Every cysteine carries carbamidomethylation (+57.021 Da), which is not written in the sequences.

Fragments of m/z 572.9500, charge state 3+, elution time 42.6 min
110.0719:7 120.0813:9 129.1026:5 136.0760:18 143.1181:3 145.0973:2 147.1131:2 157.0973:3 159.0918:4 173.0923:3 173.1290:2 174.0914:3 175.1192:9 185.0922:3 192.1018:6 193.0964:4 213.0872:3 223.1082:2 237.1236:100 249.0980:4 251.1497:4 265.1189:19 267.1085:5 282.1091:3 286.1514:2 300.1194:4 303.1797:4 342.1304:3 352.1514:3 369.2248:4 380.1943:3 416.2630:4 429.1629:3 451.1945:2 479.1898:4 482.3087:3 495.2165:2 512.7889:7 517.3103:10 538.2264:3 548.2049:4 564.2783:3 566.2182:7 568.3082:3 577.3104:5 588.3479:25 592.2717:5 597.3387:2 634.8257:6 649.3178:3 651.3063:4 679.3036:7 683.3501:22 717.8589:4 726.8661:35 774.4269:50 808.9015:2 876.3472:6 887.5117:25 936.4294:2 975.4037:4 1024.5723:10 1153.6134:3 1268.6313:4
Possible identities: {"TYSPDEHLWATLQR": "99%"}
Modified residues: none; Theoretical neutral mass: 1715.8267 Da; Mass error: +0.8 ppm; Share of listed intensity explained: 82%; From protein: Beta-1,3-galactosyl-O-glycosyl-glycoprotein beta-1,6-N-acetylglucosaminyltransferase 3 (GCNT3, O95395); Position in protein: 325-338; Species: Homo sapiens; Order taken from the database: T1-Y2
Labelled peaks:
* 237.12 = a2
* 774.43 = y6
* 726.87 = y12^2+
* 588.35 = y5
* 887.51 = y7
* 683.35 = y11^2+
* 265.12 = b2
* 136.08 = imm. Y
* 517.31 = y4
* 1024.57 = y8
* 175.12 = y1
* 110.07 = imm. H
* 512.79 = y8^2+
* 634.83 = y10^2+
* 577.31 = y9^2+
* 267.11 = internal EH
* 592.27 = internal PDEHL
* 300.12 = internal SPD
* 1268.63 = y10
* 251.15 = internal HL
* 479.19 = internal PDEH
* 416.26 = y3
* 159.09 = imm. W
* 303.18 = y2
* 249.10 = internal EH-H2O
* 717.86 = y12-H2O^2+
* 342.13 = internal PDE
* 213.09 = internal PD
* 173.09 = internal AT
* 380.19 = internal EHL
* 157.10 = internal SP-CO
* 185.09 = internal SP
* 352.15 = b3
* 429.16 = internal SPDE
* 568.31 = y9-H2O^2+
* 282.11 = internal SPD-H2O
* 1153.61 = y9
* 286.15 = y2-NH3
* 145.10 = internal AT-CO

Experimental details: Sample organism: Homo sapiens. Fragment ions were generated by HCD.